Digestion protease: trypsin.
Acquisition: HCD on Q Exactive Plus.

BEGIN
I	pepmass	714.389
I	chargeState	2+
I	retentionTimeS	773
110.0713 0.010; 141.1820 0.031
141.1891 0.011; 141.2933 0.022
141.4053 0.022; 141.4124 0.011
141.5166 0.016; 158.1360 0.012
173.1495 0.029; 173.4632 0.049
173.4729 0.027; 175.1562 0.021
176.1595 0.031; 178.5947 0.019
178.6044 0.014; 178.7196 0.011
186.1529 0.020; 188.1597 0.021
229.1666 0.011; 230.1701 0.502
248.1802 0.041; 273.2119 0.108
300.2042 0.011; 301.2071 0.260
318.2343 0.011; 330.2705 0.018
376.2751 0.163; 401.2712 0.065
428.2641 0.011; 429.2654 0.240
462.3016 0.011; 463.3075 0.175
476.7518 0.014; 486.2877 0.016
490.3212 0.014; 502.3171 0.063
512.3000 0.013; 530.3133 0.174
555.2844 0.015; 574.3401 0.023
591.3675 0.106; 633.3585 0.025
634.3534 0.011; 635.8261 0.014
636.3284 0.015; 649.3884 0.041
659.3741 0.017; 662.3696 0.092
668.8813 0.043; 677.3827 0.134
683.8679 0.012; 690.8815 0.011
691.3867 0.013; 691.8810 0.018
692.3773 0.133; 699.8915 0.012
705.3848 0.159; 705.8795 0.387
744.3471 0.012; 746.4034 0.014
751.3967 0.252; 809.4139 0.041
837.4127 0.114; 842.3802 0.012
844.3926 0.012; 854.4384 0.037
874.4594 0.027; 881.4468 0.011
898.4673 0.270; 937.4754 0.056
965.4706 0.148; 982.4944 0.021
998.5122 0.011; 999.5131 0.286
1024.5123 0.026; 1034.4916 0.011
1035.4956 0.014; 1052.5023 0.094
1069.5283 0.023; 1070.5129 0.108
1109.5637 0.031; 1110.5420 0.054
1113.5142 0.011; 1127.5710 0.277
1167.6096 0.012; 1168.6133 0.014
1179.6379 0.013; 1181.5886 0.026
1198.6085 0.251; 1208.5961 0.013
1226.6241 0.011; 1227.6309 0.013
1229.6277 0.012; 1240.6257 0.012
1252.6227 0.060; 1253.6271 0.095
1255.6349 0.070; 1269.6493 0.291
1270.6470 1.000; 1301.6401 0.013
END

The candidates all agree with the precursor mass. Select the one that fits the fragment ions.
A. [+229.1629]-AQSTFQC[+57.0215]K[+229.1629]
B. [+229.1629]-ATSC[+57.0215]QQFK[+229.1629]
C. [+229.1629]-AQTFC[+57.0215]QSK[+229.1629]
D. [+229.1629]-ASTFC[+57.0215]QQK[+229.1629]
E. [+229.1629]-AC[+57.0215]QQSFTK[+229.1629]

Choice C, [+229.1629]-AQTFC[+57.0215]QSK[+229.1629].

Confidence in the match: almost certain
Assignments: 230.1701 -> tag ion, 273.2119 -> a1, 301.2071 -> b1, 376.2751 -> y1, 401.2712 -> a2, 429.2654 -> b2, 463.3075 -> y2, 502.3171 -> a3, 512.3000 -> b3-H2O, 530.3133 -> b3, 555.2844 -> y7-H2O++, 574.3401 -> y3-NH3, 591.3675 -> y3, 649.3884 -> a4, 659.3741 -> b4-H2O, 677.3827 -> b4, 705.3848 -> p-H2O++, 705.8795 -> p-NH3++, 751.3967 -> y4, 809.4139 -> a5, 837.4127 -> b5, 881.4468 -> y5-NH3, 898.4673 -> y5, 937.4754 -> a6, 965.4706 -> b6, 982.4944 -> y6-NH3, 999.5131 -> y6, 1024.5123 -> a7, 1034.4916 -> b7-H2O, 1035.4956 -> b7-H2O isotope, 1052.5023 -> b7, 1109.5637 -> y7-H2O, 1110.5420 -> y7-NH3, 1127.5710 -> y7